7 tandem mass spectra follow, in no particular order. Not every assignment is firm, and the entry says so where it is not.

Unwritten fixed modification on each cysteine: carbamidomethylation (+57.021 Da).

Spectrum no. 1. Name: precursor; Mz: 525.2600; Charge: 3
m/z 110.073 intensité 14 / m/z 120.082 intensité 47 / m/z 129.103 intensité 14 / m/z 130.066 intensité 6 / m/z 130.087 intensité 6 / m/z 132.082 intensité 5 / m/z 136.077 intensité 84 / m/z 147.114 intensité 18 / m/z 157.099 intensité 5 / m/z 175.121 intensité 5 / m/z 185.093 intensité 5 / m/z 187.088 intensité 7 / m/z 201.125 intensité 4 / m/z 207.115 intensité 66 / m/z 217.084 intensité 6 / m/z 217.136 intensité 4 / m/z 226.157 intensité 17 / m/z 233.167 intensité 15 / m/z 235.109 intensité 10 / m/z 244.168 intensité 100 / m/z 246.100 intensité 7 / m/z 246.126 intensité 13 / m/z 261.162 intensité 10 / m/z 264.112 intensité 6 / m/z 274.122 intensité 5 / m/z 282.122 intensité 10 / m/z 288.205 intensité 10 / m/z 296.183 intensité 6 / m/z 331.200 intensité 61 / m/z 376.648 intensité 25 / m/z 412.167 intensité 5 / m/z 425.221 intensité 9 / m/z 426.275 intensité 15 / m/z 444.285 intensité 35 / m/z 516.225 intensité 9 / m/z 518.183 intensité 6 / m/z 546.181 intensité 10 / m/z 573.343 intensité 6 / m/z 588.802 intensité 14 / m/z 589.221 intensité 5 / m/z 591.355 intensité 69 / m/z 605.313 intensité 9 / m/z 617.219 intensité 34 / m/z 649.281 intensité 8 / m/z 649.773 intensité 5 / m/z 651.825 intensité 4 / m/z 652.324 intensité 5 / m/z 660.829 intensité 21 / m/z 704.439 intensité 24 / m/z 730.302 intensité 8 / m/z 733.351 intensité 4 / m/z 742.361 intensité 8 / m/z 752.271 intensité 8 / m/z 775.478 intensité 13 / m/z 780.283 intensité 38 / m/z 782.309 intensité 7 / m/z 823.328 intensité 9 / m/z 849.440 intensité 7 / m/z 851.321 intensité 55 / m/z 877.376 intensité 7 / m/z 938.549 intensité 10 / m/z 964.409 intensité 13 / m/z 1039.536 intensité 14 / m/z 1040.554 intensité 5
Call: AYGSPCYALFLSPK [0.90]
Precursor error: -4.1 ppm
From protein: Regenerating islet-derived protein 3-gamma (REG3G, Q6UW15)
Protein's organism: Homo sapiens
Precursor neutral mass: 1572.758 Da
What each peak is: 120.082 -> imm. F, 129.103 -> y1-18, 130.087 -> y1-17, 136.077 -> imm. Y, 147.114 -> y1, 157.099 -> y3-18^2, 185.093 -> internal-SP, 201.125 -> internal-LS, 207.115 -> a2, 226.157 -> y2-18, 233.167 -> internal-LF-28, 235.109 -> b2, 244.168 -> y2, 261.162 -> internal-LF, 274.122 -> b3-18, 296.183 -> y5^2, 331.200 -> y3, 426.275 -> y4-18, 444.285 -> y4, 573.343 -> y5-18, 591.355 -> y5, 704.439 -> y6, 775.478 -> y7, 938.549 -> y8

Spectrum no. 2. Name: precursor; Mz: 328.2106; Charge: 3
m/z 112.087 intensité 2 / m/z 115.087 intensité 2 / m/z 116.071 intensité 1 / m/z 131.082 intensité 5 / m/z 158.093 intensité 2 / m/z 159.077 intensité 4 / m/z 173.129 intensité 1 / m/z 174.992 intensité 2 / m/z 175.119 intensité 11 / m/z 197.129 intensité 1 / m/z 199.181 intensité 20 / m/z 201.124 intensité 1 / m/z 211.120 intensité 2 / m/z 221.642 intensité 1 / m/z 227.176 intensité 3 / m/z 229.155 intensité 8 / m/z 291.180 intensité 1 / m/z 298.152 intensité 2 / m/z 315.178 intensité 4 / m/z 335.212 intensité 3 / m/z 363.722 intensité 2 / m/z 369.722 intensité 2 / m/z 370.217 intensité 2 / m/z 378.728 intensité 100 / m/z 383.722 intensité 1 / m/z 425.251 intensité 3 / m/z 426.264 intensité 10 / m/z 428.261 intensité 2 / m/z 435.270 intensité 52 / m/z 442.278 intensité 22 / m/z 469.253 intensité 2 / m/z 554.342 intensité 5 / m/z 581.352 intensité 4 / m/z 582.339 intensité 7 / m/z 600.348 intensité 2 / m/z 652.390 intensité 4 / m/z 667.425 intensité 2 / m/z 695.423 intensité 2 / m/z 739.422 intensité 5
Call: LLSARPGLR [0.99]
Precursor error: +1.6 ppm
From protein: Creatine kinase U-type, mitochondrial (CKMT1A, P12532)
Protein's organism: Homo sapiens
Precursor neutral mass: 981.610 Da
What each peak is: 112.087 -> imm. R-17, 131.082 -> internal-SA-28, 158.093 -> y1-17, 159.077 -> internal-SA, 173.129 -> internal-LS-28, 175.119 -> y1, 199.181 -> a2, 201.124 -> internal-LS, 221.642 -> y4^2, 227.176 -> b2, 291.180 -> y5-17^2, 315.178 -> internal-SAR, 335.212 -> y6^2, 369.722 -> y7-18^2, 370.217 -> y7-17^2, 378.728 -> y7^2, 425.251 -> y4-17, 426.264 -> y8-18^2, 428.261 -> internal-LSAR, 435.270 -> y8^2, 442.278 -> y4, 581.352 -> y5-17, 652.390 -> y6-17, 667.425 -> a7, 695.423 -> b7, 739.422 -> y7-17

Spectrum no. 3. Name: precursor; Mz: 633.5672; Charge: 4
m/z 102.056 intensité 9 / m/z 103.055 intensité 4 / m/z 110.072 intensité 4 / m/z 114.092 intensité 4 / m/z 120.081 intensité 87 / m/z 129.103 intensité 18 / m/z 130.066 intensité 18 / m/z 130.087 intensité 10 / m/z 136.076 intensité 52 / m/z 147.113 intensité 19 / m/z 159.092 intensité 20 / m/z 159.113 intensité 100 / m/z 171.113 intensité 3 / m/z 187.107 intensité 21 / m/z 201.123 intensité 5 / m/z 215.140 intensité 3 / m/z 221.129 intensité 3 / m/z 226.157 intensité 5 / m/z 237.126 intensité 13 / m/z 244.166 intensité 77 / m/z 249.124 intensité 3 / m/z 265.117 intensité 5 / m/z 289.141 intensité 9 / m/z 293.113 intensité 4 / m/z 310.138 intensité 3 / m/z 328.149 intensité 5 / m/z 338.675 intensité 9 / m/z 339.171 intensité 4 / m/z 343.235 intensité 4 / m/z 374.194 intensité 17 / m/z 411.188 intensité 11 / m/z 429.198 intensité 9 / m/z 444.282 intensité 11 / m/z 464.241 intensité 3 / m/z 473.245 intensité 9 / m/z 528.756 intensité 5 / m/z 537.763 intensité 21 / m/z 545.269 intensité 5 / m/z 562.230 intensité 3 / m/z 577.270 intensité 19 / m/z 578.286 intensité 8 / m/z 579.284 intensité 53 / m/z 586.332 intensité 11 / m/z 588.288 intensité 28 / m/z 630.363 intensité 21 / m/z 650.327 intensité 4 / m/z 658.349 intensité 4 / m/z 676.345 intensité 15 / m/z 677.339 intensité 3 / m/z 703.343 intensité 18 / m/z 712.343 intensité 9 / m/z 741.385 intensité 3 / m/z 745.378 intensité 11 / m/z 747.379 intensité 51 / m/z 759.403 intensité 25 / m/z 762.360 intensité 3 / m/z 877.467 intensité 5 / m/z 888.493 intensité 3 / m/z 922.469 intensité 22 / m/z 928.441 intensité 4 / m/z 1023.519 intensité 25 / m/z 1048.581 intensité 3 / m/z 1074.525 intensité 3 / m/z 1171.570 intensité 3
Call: SVPPSASHVAPTETFTYEWTVPK [0.90]
Precursor error: +0.7 ppm
From protein: Ceruloplasmin (CP, P00450)
Protein's organism: Homo sapiens
Precursor neutral mass: 2530.240 Da
What each peak is: 102.056 -> imm. E, 110.072 -> imm. H, 120.081 -> imm. F, 129.103 -> y1-18, 130.087 -> y1-17, 136.076 -> imm. Y, 147.113 -> y1, 159.092 -> imm. W, 159.113 -> a2, 171.113 -> internal-VA, 187.107 -> b2, 201.123 -> internal-TV, 221.129 -> internal-TF-28, 226.157 -> y2-18, 237.126 -> internal-TY-28, 244.166 -> y2, 249.124 -> internal-TF, 265.117 -> internal-TY, 293.113 -> internal-YE, 310.138 -> internal-PTE-18, 328.149 -> internal-PTE, 343.235 -> y3, 429.198 -> internal-PTET, 444.282 -> y4, 577.270 -> internal-PPSASH, 630.363 -> y5, 741.385 -> y6-18, 759.403 -> y6, 922.469 -> y7, 1023.519 -> y8

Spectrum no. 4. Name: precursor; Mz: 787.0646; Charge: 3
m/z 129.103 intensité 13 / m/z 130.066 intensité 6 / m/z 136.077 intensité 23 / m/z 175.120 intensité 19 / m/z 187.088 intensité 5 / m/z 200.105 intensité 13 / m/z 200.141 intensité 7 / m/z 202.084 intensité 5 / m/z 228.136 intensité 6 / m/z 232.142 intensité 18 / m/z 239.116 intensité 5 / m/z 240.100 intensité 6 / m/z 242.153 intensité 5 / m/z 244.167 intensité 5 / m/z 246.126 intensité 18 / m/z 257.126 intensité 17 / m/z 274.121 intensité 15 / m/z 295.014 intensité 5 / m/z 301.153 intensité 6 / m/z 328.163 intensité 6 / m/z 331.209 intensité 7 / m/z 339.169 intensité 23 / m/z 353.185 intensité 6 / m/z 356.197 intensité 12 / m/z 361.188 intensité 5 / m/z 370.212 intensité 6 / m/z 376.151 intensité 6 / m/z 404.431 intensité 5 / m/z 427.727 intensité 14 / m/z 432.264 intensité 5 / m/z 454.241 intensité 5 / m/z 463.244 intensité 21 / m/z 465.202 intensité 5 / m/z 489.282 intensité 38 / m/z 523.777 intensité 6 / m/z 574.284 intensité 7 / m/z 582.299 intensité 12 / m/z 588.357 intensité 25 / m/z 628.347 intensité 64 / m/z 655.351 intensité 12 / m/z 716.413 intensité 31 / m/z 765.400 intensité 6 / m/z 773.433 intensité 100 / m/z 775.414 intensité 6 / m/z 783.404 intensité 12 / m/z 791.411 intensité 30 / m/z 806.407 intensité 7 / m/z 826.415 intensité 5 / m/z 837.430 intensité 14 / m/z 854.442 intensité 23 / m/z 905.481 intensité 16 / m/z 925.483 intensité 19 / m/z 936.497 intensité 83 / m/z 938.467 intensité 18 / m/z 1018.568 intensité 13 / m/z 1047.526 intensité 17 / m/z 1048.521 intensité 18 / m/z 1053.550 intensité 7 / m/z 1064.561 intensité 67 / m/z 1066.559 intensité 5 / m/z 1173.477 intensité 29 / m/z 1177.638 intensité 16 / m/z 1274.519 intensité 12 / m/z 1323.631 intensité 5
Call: QVQLDAQAAQQLQYGGAVGTVGR via the M+1 peak [0.60]; alternatively QVQLDAQAAQQ[Deamidated]LQYGGAVGTVGR [0.20]; alternatively QVQLDAQAAQ[Deamidated]QLQYGGAVGTVGR [0.05]
From protein: Toll-interacting protein (TOLLIP, Q9H0E2)
Protein's organism: Homo sapiens
Precursor neutral mass: 2358.172 Da (M+1 peak)
What each peak is, taking the likeliest candidate: 136.077 -> imm. Y, 175.120 -> y1, 200.105 -> internal-AQ, 200.141 -> a2, 228.136 -> b2, 232.142 -> y2, 242.153 -> internal-QL, 257.126 -> internal-QQ, 328.163 -> internal-AQQ, 331.209 -> y3, 339.169 -> b3-17, 356.197 -> b3, 370.212 -> internal-QQL, 432.264 -> y4, 489.282 -> y5, 523.777 -> y11-18^2, 588.357 -> y6, 655.351 -> b6, 716.413 -> y8, 765.400 -> b7-18, 773.433 -> y9, 783.404 -> b7, 837.430 -> b8-17, 854.442 -> b8, 925.483 -> b9, 936.497 -> y10, 1047.526 -> y11-17, 1048.521 -> y11-17 13C, 1053.550 -> b10, 1064.561 -> y11, 1177.638 -> y12

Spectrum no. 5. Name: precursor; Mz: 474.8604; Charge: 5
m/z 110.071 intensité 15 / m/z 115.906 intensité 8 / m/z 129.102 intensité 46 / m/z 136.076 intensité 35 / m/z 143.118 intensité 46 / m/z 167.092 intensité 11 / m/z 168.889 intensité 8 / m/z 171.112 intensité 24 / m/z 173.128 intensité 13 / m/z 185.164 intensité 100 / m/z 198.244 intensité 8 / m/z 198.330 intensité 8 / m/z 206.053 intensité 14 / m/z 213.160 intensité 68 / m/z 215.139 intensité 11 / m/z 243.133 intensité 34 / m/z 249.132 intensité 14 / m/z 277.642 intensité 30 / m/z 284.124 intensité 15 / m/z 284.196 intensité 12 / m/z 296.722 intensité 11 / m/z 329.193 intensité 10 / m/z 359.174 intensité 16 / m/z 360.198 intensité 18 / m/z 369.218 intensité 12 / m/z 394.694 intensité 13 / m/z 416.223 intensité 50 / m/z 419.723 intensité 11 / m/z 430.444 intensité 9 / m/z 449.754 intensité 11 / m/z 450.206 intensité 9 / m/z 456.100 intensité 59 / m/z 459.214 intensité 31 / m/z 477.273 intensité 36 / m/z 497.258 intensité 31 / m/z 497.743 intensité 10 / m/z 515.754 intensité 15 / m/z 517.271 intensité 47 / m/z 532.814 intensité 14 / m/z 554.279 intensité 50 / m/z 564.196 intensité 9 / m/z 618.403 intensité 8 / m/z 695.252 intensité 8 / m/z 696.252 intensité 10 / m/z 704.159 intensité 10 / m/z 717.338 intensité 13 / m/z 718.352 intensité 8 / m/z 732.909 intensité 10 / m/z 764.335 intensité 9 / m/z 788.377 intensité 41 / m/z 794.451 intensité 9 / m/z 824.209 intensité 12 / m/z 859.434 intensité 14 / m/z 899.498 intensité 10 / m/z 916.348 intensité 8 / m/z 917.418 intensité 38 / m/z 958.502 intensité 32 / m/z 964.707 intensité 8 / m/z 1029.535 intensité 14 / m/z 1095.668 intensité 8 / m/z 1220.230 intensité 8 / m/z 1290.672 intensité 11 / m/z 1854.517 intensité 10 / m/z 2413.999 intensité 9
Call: LVAVSKTKPADMVIEAYGHGQR [0.90]
Precursor error: +5.5 ppm
From protein: Pyridoxal phosphate homeostasis protein (PLPBP, O94903)
Protein's organism: Homo sapiens
Precursor neutral mass: 2369.266 Da
What each peak is: 110.071 -> imm. H, 136.076 -> imm. Y, 143.118 -> internal-VA-28, 171.112 -> internal-VA, 185.164 -> a2, 213.160 -> b2, 215.139 -> internal-IE-28, 243.133 -> internal-IE, 249.132 -> y4^2, 277.642 -> y5^2, 284.124 -> internal-PAD, 284.196 -> b3, 359.174 -> y6^2, 360.198 -> y3, 394.694 -> y7^2, 450.206 -> y8-18^2, 459.214 -> y8^2, 497.258 -> y4, 515.754 -> y9^2, 554.279 -> y5, 717.338 -> y6, 788.377 -> y7, 917.418 -> y8

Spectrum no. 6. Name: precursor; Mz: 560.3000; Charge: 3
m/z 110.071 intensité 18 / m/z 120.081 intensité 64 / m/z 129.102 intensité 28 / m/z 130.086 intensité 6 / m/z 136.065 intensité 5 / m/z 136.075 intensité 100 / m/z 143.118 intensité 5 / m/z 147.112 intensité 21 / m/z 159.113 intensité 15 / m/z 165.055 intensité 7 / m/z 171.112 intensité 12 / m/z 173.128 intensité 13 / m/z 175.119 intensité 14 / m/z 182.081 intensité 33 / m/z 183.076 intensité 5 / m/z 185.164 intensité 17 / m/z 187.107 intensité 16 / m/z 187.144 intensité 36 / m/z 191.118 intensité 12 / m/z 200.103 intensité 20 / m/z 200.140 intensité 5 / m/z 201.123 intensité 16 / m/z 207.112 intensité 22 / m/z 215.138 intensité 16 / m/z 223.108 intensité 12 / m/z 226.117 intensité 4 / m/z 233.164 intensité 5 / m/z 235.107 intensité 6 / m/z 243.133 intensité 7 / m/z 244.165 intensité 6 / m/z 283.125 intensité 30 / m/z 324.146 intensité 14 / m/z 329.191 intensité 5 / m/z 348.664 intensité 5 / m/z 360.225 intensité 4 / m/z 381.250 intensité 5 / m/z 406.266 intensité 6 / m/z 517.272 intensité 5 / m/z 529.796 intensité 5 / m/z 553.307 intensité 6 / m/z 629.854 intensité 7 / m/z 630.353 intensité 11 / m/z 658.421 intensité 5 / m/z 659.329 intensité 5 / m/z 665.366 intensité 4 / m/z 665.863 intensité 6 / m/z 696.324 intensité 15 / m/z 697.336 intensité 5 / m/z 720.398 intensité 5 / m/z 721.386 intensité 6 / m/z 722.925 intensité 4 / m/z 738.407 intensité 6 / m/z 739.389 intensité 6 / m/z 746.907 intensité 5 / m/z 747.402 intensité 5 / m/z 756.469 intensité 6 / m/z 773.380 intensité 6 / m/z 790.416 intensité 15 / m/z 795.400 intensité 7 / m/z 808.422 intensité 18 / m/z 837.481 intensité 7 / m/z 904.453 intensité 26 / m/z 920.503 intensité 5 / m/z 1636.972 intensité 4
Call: VSYASLADVDKAVAAAK [0.90]
Precursor error: -9.3 ppm
From protein: Mitochondrial 10-formyltetrahydrofolate dehydrogenase (ALDH1L2, Q3SY69)
Protein's organism: Homo sapiens
Precursor neutral mass: 1677.878 Da
What each peak is: 129.102 -> y1-18, 130.086 -> y1-17, 136.075 -> imm. Y, 147.112 -> y1, 159.113 -> a2, 187.107 -> b2, 200.140 -> y2-18, 201.123 -> y2-17, 360.225 -> y4, 529.796 -> y11^2, 629.854 -> y13^2, 630.353 -> y13^2 13C, 658.421 -> y7, 665.366 -> y14^2, 665.863 -> y14^2 13C, 746.907 -> y15^2, 747.402 -> y15^2 13C, 790.416 -> y16^2

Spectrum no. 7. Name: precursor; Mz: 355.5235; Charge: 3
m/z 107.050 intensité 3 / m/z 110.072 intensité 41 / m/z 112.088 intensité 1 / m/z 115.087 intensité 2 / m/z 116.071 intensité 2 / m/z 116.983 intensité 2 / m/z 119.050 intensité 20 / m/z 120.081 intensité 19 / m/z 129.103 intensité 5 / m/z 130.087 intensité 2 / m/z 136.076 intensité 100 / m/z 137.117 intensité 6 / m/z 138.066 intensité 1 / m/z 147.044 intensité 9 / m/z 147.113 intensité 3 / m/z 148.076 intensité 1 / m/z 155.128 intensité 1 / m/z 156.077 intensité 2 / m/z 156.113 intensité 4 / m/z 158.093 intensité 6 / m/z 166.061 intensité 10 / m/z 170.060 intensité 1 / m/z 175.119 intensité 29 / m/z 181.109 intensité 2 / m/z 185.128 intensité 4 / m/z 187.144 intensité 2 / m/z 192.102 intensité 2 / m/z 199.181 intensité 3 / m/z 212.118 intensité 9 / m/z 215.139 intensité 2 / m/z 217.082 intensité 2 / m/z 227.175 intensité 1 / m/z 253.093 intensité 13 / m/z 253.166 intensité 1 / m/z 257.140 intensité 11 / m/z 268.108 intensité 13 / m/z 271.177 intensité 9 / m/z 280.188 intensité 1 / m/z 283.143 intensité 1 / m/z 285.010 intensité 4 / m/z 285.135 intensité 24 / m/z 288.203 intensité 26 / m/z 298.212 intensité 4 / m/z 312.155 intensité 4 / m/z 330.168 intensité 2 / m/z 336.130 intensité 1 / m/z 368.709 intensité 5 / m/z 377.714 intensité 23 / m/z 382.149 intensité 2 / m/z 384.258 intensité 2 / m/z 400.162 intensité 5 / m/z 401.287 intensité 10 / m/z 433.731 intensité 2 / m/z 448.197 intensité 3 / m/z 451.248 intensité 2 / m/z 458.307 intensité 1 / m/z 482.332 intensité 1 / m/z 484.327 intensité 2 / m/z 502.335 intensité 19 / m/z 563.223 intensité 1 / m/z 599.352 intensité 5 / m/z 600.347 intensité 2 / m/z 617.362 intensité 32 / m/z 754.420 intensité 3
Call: YFHDTLLR [0.99]
Precursor error: +3.4 ppm
From protein: Ectonucleotide pyrophosphatase/phosphodiesterase family member 1 (ENPP1, P22413)
Protein's organism: Homo sapiens
Precursor neutral mass: 1063.549 Da
What each peak is: 110.072 -> imm. H, 112.088 -> imm. R-17, 120.081 -> imm. F, 136.076 -> imm. Y, 158.093 -> y1-17, 175.119 -> y1, 187.144 -> internal-TL-28, 199.181 -> internal-LL-28, 215.139 -> internal-TL, 217.082 -> internal-DT, 227.175 -> internal-LL, 253.093 -> internal-HD, 257.140 -> internal-FH-28, 271.177 -> y2-17, 283.143 -> a2, 285.135 -> internal-FH, 288.203 -> y2, 312.155 -> internal-DTL-18, 330.168 -> internal-DTL, 368.709 -> y6-18^2, 377.714 -> y6^2, 384.258 -> y3-17, 400.162 -> internal-FHD, 401.287 -> y3, 448.197 -> b3, 451.248 -> y7^2, 484.327 -> y4-18, 502.335 -> y4, 563.223 -> b4, 599.352 -> y5-18, 617.362 -> y5, 754.420 -> y6

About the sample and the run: The biological material was derived from Homo sapiens. Protease used: trypsin. The method of fragmentation was HCD.